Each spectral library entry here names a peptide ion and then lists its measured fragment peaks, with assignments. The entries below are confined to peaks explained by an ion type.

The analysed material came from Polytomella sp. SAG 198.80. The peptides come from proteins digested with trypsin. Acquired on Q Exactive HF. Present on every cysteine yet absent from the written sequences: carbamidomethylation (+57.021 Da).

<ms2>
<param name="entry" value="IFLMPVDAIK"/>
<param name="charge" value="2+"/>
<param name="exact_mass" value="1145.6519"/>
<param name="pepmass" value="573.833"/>
<mz>642.3813 886.5009 773.4209 383.1919 233.1645 261.1594 496.2776 312.1548 446.2602 120.0808 374.2429 331.2333 169.1332 624.3692 545.3309 217.1369 443.1936 147.1126 197.1282 321.6953 328.1706 129.1021 245.1310</mz>
<h>100.0 53.5 35.1 34.6 27.0 26.6 16.6 13.5 13.3 8.7 6.7 5.3 3.4 2.7 2.6 2.0 1.8 1.7 1.6 1.5 1.4 1.2 1.2</h>
<ion>"y6" "y8" "y7" "PVDA internal" "a2" "b2" "PVDAI internal" "PVD internal" "y4" "immonium F" "b3" "y3" "PV-CO internal" "y6-H2O" "y5" "LM-CO internal" "MPVD internal" "y1" "PV internal" "y6(2+)" "MPV internal" "y1-H2O" "LM internal"</ion>
</ms2>
Posterior probability: 99%

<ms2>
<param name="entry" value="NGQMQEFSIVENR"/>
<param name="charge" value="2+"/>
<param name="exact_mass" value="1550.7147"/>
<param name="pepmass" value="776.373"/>
<mz>1121.5499 864.4532 993.4949 1252.5858 1103.5300 717.3898 975.4824 343.1597 447.2539 517.2687 348.1876 289.1591 120.0806</mz>
<h>100.0 87.4 81.5 76.2 58.1 50.4 26.6 16.1 15.5 14.6 14.1 7.9 7.8</h>
<ion>"y9" "y7" "y8" "y10" "y9-H2O" "y6" "y8-H2O" "VEN internal" "FSIV internal" "y4" "FSI internal" "y2" "immonium F"</ion>
</ms2>
Posterior probability: 90%

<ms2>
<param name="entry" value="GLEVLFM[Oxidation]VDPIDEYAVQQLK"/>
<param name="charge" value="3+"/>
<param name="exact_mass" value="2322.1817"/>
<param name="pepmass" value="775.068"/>
<mz>1093.5527 1303.6859 686.4192 849.4822 615.3836 516.3135 978.5255 499.2898 300.1549 509.2065 399.2230 1020.4987 960.5101 326.1707 659.3710 371.2293 512.3083 171.1127 388.2556 295.1106 806.4147 362.1378 143.1178 136.0757 479.1743 455.2135 356.1925 507.2654 120.0810 394.1804 427.2262</mz>
<h>100.0 77.6 61.7 51.1 43.3 26.4 25.8 21.0 19.7 19.7 16.8 14.8 14.0 12.2 12.2 11.1 10.9 10.0 9.6 9.5 9.4 9.1 7.6 7.0 6.4 6.1 5.4 5.0 4.2 4.1 3.7</h>
<ion>"y9" "y11" "y6" "y7" "y5" "y4" "y8" "y4-NH3" "b3" "FM[Oxidation]VD internal" "b4" "b9" "y8-H2O" "DPI internal" "b6" "y3-NH3" "b5" "b2" "y3" "FM[Oxidation] internal" "b7" "M[Oxidation]VD internal" "a2" "immonium Y" "DEYA internal" "PIDE internal" "VQQ internal" "VLFM[Oxidation] internal" "immonium F" "FM[Oxidation]V internal" "AVQQ internal"</ion>
</ms2>
Posterior probability: 99%

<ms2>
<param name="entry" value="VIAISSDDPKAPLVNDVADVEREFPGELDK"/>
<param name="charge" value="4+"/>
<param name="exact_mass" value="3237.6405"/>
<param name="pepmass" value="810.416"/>
<mz>1071.5370 1219.6288 1009.5018 1107.0541 948.1254 813.4207 1504.7156 1208.6021 1318.6488 658.3374 916.9396 802.3985 1171.0909 966.4611 1433.6696 985.8161 185.1646 919.1110 213.1594 659.8331 284.1964 714.6962 405.1247 859.9125 226.1546 375.2230 753.3619 297.1911 717.3449 512.2351 262.1396 606.3950 640.3267 752.8643</mz>
<h>100.0 56.1 43.7 42.2 28.6 24.8 23.8 17.8 15.2 14.8 13.9 12.7 12.5 12.1 11.5 11.0 9.5 7.9 6.4 6.1 5.6 5.3 4.0 4.0 3.9 3.8 2.8 2.6 2.6 2.4 2.2 2.0 2.0 1.9</h>
<ion>"y19(2+)" "y22(2+)" "y28(3+)" "y20(2+)" "y26(3+)" "y22(3+)" "y13" "b23-H2O(2+)" "y11" "y6" "y16(2+)" "y14(2+)" "y21(2+)" "y17(2+)" "y12" "y27(3+)" "a2" "y25(3+)" "b2" "y11(2+)" "b3" "y19(3+)" "SSDD internal" "y15(2+)" "PK internal" "y3" "y13(2+) isotope" "PKA internal" "y12(2+)" "PGELD internal" "y2" "PKAPLV internal" "y6-H2O" "y13(2+)"</ion>
</ms2>
Posterior probability: 99%